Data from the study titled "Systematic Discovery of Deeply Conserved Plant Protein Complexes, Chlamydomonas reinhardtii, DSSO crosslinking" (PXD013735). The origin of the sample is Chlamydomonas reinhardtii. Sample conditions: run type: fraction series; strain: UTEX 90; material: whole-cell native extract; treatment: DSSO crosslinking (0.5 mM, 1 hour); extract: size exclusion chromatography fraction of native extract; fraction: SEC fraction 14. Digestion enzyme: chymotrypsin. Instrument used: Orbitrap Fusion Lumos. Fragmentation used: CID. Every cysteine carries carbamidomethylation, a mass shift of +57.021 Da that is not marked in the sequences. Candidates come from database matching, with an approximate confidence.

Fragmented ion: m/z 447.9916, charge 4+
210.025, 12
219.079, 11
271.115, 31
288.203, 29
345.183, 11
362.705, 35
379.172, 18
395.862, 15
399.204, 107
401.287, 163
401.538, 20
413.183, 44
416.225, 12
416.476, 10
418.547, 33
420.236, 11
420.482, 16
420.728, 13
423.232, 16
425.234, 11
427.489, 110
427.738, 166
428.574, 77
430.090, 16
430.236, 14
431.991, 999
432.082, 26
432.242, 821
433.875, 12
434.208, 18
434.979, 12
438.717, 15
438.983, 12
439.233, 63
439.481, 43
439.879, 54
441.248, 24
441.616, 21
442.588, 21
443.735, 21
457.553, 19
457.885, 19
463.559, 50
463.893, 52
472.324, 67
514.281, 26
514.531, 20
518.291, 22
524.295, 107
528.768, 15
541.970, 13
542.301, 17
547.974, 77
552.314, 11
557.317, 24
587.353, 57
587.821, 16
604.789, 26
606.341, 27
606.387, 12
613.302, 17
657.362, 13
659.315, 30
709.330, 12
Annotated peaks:
288.203,y_2 +RL
401.287,y_3 +I
472.324,y_4 +A
587.353,y_5 +D
657.362,y_11 2+
524.295,y_13 3+ +TR
547.974,y_14 3+ +A
219.079,b_2 +M(+15.99)A
401.538,b_10 3+
659.315,b_11 2+ +D
439.879,b_11 3+
463.559,b_12 3+ +A
528.768,b_9-H2O 2+
431.991,p-CH4SO 4+
443.735,p-NH3 4+
432.242,p-CH4SO 4+ iso1
463.893,b_12 3+ iso1
Top candidate: M(+15.99)ATRPPKFEQDAIRL [high]
PTMs: oxidation on M1 | Formula: C78H129N23O23S | Error: +1.1 ppm | Explained intensity: 66% | Backbone bonds with an ion: 7 of 14 | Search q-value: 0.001